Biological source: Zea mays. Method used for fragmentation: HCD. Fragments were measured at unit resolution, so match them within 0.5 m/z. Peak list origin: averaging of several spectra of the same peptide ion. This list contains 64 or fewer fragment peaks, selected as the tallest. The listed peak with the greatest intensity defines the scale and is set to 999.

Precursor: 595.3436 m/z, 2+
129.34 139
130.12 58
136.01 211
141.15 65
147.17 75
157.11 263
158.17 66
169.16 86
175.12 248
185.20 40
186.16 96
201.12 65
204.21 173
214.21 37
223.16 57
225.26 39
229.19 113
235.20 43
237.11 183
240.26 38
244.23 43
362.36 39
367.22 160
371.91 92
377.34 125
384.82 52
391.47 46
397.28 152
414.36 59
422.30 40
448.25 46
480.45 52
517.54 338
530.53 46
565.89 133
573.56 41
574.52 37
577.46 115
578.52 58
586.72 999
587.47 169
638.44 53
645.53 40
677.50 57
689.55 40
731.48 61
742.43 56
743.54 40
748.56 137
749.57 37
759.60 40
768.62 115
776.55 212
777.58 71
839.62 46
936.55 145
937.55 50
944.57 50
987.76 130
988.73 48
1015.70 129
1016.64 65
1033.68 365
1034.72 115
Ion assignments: 175.12 y1; 414.36 y4; 768.62 y8; 384.82 y8 2+; 839.62 y9; 936.55 y10; 1033.68 y11; 517.54 y11 2+; 422.30 b4; 677.50 b7; 776.55 b8; 944.57 b10; 1015.70 b11; 157.11 y1-H2O; 229.19 y2-NH3; 397.28 y4-NH3; 237.11 b2-NH3; 759.60 b8-NH3; 129.34 a1; 748.56 a8; 586.72 precursor-H2O 2+; 777.58 b8 13C; 937.55 y10 13C; 1034.72 y11 13C
Top hit: RPPAPASVPAAR, very high, 99%
Intensity explained: 58% | Order not shown by the fragments: P5-S7, P9-A10